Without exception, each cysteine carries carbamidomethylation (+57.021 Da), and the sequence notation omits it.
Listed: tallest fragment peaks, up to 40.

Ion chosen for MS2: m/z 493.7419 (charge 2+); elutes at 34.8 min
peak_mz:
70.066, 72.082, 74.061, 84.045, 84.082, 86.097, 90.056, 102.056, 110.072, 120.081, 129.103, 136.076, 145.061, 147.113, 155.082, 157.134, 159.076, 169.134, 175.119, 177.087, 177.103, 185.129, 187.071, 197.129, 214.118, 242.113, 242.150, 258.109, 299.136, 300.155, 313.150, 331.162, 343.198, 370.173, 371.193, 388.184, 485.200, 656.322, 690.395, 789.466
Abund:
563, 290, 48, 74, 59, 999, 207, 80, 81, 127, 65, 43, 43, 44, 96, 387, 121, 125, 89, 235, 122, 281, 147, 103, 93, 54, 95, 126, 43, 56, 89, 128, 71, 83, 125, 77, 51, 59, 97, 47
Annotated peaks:
y(1) +A	90.056
y(2) +S	177.087
y(4) +PG	331.162
y(5) +G	388.184
b(2) +LA	185.129
b(3) +G	242.150
b(4) +E	371.193
b(7) +IDG	656.322
y(2)-H2O	159.076
y(4)-H2O	313.150
y(5)-H2O	370.173
y(6)-H2O	485.200
a(2)	157.134
a(4)	343.198
internal GS	145.061
internal GP	155.082
internal GE	187.071
internal PGS	242.113
internal AGE	258.109
internal GPGS	299.136
internal GEI	300.155
imm. P	70.066
imm. E-H2O	84.045
imm. L/I	86.097
imm. E	102.056
What it could be:
* LAGEIDGPGSA	high
Modified residues: none
Chemical formula: C41H67N11O17
Monoisotopic mass: 985.4716 Da
Matched intensity: 75%
Backbone bonds with an ion: 7 of 10
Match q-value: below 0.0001
Source protein: 6,7-dimethyl-8-ribityllumazine synthase (ribH, A1B2B0)
Position in protein: 173-183
Observed mass: 985.469 Da
Order not shown by the fragments: L1-A2, I5-D6, P8-G9

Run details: Taxon: Paracoccus denitrificans PD1222. Conditions of this sample: strain: PD1222; material: cells; time: mid-exponential phase; extract: SDS lysate, tryptic peptides (SP3). Enzyme: trypsin. The instrument used was Q Exactive.